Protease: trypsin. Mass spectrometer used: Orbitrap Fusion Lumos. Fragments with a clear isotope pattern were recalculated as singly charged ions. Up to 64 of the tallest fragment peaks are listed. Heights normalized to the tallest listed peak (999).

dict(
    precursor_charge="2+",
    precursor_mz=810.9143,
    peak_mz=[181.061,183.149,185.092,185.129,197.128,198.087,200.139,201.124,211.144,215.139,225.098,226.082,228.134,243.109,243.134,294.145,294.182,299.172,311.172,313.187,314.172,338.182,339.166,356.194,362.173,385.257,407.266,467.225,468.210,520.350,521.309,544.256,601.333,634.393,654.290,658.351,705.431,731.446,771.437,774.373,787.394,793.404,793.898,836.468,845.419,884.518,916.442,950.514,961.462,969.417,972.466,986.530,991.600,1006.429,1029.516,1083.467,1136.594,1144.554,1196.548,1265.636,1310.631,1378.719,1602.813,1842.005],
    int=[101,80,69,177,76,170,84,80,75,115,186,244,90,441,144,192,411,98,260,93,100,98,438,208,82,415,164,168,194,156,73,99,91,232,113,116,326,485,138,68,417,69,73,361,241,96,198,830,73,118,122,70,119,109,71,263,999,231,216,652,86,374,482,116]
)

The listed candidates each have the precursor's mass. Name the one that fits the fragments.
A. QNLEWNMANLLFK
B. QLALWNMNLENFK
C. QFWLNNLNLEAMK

Answer: A

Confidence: confident, 99%
Annotated peaks:
internal-NL-CO	200.139
internal-LE-CO	215.139
b2-H2O	225.098
b2-NH3	226.082
internal-NL	228.134
b2	243.109
internal-LE	243.134
y2	294.182
internal-ANL	299.172
b3-H2O	338.182
b3-NH3	339.166
b3	356.194
y3	407.266
b4-H2O	467.225
b4-NH3	468.210
y4	520.350
y5	634.393
b5-NH3	654.290
y6	705.431
y7	836.468
y8	950.514
b9-H2O	1083.467
y9	1136.594
b10-H2O	1196.548
y10	1265.636
b11-NH3	1310.631
y11	1378.719